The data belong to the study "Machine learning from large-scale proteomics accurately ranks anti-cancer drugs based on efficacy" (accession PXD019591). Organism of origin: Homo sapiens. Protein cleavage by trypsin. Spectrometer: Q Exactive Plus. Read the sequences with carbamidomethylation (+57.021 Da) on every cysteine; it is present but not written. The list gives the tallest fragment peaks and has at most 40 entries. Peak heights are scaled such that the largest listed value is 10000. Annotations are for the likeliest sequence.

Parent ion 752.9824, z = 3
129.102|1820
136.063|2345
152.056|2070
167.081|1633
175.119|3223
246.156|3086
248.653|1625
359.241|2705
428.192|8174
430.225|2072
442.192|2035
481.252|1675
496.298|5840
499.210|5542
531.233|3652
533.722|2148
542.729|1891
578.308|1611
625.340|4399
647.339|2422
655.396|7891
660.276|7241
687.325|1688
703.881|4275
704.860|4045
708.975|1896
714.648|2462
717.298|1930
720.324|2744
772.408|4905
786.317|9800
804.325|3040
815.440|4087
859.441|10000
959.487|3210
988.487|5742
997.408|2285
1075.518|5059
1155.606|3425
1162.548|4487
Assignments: {"y1+ +R": 175.119, "y2+ +A": 246.156, "y3+ +I": 359.241, "y4+ +H": 496.298, "y4++": 248.653, "y5+ +E": 625.340, "y6+ +F": 772.408, "y7+ +S": 859.441, "y7++": 430.225, "y8+ +E": 988.487, "y9+ +S": 1075.518, "y10+ +S": 1162.548, "y12++ +PN": 687.325, "b4+": 531.233, "b5+ +E": 660.276, "b6+ +G": 717.298, "b7-H3PO4+": 786.317, "b8-H3PO4++": 442.192, "b9-H3PO4+": 997.408, "b9-H3PO4++": 499.210, "b10-H3PO4++": 542.729, "precursor-H3PO4+++": 720.324}
Match: RDQMEGS(ph)PNSSESFEHIAR (99%)
Modifications: phosphorylation on S7
Chemical formula: C88H138N29O37PS
From protein: Protein PRRC2C (PRRC2C, Q9Y520)
Protein positions: 773-791
Observed mass: 2255.925 Da
Order not shown by the fragments: R1-M4, P8-N9